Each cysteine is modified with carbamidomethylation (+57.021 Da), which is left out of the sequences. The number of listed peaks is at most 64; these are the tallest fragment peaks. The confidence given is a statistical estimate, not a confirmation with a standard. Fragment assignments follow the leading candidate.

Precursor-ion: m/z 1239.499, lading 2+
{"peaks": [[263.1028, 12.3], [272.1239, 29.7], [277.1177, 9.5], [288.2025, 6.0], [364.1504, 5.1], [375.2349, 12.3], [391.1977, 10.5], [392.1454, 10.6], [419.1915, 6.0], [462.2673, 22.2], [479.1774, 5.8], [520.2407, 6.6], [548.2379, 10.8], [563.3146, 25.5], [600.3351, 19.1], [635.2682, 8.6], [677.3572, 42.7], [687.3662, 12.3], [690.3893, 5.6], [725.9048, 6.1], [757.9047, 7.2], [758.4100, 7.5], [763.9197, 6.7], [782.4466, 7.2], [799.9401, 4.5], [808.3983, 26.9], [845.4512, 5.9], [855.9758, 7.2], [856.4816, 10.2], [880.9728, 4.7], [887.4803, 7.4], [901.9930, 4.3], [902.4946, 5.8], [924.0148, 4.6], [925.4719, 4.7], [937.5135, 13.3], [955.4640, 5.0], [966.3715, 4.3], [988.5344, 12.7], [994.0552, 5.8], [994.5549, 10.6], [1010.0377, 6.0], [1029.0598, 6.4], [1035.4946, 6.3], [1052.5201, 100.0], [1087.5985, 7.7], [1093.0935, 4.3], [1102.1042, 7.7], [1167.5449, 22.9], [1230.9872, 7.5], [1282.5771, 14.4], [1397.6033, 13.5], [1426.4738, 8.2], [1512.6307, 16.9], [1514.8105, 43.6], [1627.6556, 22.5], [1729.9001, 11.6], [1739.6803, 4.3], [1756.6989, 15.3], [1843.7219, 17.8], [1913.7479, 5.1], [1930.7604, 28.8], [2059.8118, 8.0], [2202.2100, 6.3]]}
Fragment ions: 288.2025 [y2 +LR] | 375.2349 [y3 +S] | 462.2673 [y4 +S] | 563.3146 [y5 +T] | 677.3572 [y6 +N] | 808.3983 [y7 +M] | 955.4640 [y8 +F] | 1052.5201 [y9 +P] | 1167.5449 [y10 +D] | 1282.5771 [y11 +D] | 1397.6033 [y12 +D] | 1512.6307 [y13 +D] | 1627.6556 [y14 +D] | 1756.6989 [y15 +E] | 1843.7219 [y16 +S] | 1930.7604 [y17 +S] | 2059.8118 [y18 +E] | 272.1239 [b3 +GVD] | 419.1915 [b4 +F] | 548.2379 [b5 +E] | 635.2682 [b6 +S] | 966.3715 [b9 +SED] | 1426.4738 [b13] | 1035.4946 [y9-NH3] | 1739.6803 [y15-NH3] | 1913.7479 [y17-NH3] | 391.1977 [a4] | 520.2407 [a5] | 1230.9872 [precursor-NH3++] | 263.1028 [internal-DF] | 277.1177 [internal-FE] | 364.1504 [internal-FES] | 392.1454 [internal-DFE] | 479.1774 [internal-DFES]
Best hit: GVDFESSEDDDDDPFMNTSSLR
Confidence: confident
Modifications: none | Molecular formula: C101H148N26O45S | Calculated monoisotopic mass: 2476.9813 Da | Share of listed intensity explained: 67% | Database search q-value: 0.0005 | From protein: Double-strand break repair protein MRE11 (MRE11, P49959) | Protein positions: 683-704 | Taxon: Homo sapiens | Observed mass: 2476.983 Da

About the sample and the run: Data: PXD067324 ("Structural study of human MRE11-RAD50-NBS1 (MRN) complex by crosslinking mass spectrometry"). Biological source: Homo sapiens. Crosslinking mass spectrometry of purified recombinant human MRE11-RAD50-NBS1 (MRN) complex bound to DNA in the presence of ATM, to support cryo-EM structural models of DNA end sensing. One crosslinked gel sample was injected twice with two stepped collision energy settings. Experimental condition: material: purified recombinant MRN complex with ATM and DNA; strain: Expi293F (expression host); treatment: BS3 crosslinking with 80 bp dsDNA, ATP and ATM; extract: in-gel trypsin digest. The protein sample was treated with trypsin for digestion. Data acquired on Orbitrap Exploris 480. Fragment m/z values are singly charged equivalents where a charge could be assigned, and as recorded otherwise.